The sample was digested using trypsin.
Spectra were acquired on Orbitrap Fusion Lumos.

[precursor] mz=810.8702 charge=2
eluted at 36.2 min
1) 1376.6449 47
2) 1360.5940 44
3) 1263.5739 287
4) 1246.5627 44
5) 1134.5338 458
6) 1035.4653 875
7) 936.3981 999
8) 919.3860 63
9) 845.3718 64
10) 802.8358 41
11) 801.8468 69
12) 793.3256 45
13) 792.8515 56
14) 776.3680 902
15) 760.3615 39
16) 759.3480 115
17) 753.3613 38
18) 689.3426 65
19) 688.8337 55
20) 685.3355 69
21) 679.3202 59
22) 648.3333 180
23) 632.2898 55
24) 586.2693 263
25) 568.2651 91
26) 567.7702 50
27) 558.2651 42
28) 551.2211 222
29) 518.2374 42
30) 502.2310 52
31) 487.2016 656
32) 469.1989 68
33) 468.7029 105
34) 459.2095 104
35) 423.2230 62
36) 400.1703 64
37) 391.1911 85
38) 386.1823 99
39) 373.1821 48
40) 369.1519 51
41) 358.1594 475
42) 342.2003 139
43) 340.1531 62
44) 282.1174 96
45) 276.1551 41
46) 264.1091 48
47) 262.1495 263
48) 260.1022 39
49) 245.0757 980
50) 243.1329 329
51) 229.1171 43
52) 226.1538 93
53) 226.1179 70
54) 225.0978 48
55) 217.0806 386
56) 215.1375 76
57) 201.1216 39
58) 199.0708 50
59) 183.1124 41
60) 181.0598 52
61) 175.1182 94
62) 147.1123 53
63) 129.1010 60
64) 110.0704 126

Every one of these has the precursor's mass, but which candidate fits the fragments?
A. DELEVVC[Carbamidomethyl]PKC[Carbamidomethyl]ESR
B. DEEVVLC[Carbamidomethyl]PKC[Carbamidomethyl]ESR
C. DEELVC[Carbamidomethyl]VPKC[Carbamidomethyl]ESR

A; DELEVVC[Carbamidomethyl]PKC[Carbamidomethyl]ESR. Counting the matched b and y ions gives 22 for A, 14 for B and 17 for C.

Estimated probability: 99%
Peak annotations: 175.1182: y1 | 201.1216: int. EV-CO | 215.1375: int. EL-CO | 217.0806: a2 | 226.1538: int. PK | 229.1171: int. EV | 243.1329: int. EL | 245.0757: b2 | 262.1495: y2 | 342.2003: int. LEV | 358.1594: b3 | 373.1821: y3-H2O | 386.1823: int. C[Carbamidomethyl]PK | 391.1911: y3 | 459.2095: a4 | 468.7029: y7^2 | 487.2016: b4 | 518.2374: y8^2 | 551.2211: y4 | 567.7702: y9^2 | 586.2693: b5 | 632.2898: y10^2 | 679.3202: y5 | 685.3355: b6 | 688.8337: y11^2 | 753.3613: y12^2 | 759.3480: y6-NH3 | 776.3680: y6 | 845.3718: b7 | 936.3981: y7 | 1035.4653: y8 | 1134.5338: y9 | 1263.5739: y10